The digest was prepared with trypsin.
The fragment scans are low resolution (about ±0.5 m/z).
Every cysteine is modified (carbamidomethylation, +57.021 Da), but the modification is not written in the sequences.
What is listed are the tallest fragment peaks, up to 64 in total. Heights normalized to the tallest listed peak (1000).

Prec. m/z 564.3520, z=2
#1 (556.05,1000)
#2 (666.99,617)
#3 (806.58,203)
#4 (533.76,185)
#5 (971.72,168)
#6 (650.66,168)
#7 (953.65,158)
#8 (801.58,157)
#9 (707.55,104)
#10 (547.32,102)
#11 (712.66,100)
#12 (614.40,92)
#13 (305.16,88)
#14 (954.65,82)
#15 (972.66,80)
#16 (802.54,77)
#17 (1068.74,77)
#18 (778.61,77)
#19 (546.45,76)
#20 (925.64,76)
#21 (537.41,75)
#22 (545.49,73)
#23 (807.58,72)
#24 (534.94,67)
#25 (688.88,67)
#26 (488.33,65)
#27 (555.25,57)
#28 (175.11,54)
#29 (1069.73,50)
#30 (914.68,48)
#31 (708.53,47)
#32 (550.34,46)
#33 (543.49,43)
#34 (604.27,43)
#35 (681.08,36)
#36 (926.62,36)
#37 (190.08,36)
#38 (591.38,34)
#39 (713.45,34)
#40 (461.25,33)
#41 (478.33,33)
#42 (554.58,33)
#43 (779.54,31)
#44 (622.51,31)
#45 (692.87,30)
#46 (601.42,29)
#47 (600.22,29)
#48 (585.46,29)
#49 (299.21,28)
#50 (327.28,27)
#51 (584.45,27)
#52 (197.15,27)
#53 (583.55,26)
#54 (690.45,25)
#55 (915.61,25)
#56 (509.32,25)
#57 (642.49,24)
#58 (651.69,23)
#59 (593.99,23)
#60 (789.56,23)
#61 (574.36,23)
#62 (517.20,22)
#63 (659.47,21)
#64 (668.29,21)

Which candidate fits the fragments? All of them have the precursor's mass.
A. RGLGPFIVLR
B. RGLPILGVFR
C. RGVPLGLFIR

Best fit: B
Match counts for b and y ions: 6 for A, 12 for B and 4 for C.

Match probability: 0.99
Explained peaks: y1 at 175.11 | y4 at 478.33 | y5 at 591.38 | y7 at 801.58 | y8 at 914.68 | y9 at 971.72 | b3 at 327.28 | b5 at 537.41 | b6 at 650.66 | b7 at 707.55 | b8 at 806.58 | b9 at 953.65 | y2-NH3 at 305.16 | y5-NH3 at 574.36 | b2-NH3 at 197.15 | b7-NH3 at 690.45 | b8-NH3 at 789.56 | a3 at 299.21 | a6 at 622.51 | a8 at 778.61 | a9 at 925.64 | b6 isotope at 651.69 | b7 isotope at 708.53 | y7 isotope at 802.54 | b8 isotope at 807.58 | y8 isotope at 915.61 | y9 isotope at 972.66